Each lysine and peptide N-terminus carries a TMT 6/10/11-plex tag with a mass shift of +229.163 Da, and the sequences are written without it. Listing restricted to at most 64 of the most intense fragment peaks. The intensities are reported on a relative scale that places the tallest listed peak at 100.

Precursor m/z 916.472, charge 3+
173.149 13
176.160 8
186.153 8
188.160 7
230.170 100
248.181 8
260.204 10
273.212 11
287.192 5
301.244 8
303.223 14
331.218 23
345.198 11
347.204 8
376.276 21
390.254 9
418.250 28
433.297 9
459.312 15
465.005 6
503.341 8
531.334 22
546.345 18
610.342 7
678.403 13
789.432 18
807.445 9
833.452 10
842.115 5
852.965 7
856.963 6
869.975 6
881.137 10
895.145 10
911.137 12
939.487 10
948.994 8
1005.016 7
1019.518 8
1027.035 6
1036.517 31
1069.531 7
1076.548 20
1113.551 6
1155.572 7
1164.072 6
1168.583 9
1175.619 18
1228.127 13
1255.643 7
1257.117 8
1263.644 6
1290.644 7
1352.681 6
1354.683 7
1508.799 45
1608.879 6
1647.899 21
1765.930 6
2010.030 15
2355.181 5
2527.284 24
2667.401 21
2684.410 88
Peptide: TSLFENDKDVGTENESM(+15.99)K
Certainty: very high
Chemical formula: C108[13C]12H194N25[15N]3O42S
Calculated monoisotopic mass: 2746.3940 Da
Intensity explained: 52%
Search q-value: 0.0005
Precursor neutral mass: 2746.394 Da
Fragment annotation: 376.276 [y1] | 610.342 [y3] | 331.218 [b1] | 418.250 [b2] | 531.334 [b3] | 678.403 [b4] | 807.445 [b5] | 1036.517 [b7] | 1508.799 [b9] | 1765.930 [b12] | 1005.016 [b14++] | 1069.531 [b15++] | 459.312 [y2-CH4SO] | 546.345 [y3-CH4SO] | 1019.518 [y7-CH4SO] | 1076.548 [y8-CH4SO] | 1290.644 [y10-CH4SO] | 1647.899 [y11-CH4SO] | 789.432 [b5-H2O] | 939.487 [b13-NH3++] | 303.223 [a1] | 390.254 [a2] | 503.341 [a3] | 895.145 [parent-CH4SO+++] | 230.170 [cleaved tag]

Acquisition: The sample originates from Canis lupus familiaris. The sample: strain: MDCK-II. The protease used was trypsin. Spectra from Orbitrap Fusion Lumos.